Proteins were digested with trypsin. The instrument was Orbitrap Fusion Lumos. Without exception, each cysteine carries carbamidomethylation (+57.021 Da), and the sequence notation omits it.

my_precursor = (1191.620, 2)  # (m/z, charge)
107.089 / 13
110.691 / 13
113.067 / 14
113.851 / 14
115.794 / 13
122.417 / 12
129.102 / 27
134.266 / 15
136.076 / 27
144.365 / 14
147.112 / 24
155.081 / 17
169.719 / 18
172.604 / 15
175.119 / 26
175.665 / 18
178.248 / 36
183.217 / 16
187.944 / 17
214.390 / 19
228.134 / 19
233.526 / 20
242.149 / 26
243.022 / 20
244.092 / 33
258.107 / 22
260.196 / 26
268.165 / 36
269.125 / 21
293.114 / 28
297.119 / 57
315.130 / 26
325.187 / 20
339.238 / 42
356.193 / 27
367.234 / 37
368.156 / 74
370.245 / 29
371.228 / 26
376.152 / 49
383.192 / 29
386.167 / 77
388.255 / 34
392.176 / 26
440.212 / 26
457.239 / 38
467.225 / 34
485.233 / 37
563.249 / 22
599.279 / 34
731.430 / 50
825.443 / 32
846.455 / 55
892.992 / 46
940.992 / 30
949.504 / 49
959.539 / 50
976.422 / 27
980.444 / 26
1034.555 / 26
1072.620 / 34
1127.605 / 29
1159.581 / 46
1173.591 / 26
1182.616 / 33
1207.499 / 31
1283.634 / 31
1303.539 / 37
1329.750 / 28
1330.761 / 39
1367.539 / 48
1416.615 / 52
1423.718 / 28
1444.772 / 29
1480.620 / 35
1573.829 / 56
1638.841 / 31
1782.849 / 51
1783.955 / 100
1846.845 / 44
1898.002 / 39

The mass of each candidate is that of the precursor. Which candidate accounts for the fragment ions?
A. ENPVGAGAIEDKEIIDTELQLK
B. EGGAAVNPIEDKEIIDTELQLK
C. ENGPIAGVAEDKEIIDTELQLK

Selected: B, EGGAAVNPIEDKEIIDTELQLK.

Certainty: near certain, 99%
Matched peaks: y1 147.112; y2 260.196; y3 388.255; y6 731.430; y7 846.455; y8 959.539; y9 1072.620; y11 1329.750; y12 1444.772; y13 1573.829; y15 1783.955; y16 1898.002; y16^2 949.504; y18^2 1034.555; b3 244.092; b4 315.130; b5 386.167; b6 485.233; b7 599.279; b14 1423.718; y1-H2O 129.102; y3-H2O 370.245; y3-NH3 371.228; y16-NH3^2 940.992; b4-H2O 297.119; b5-H2O 368.156; b6-H2O 467.225; a6 457.239; p-H2O^2 1182.616; int. LQ 242.149; int. NPI 325.187; int. AAVN 356.193; y11 13C 1330.761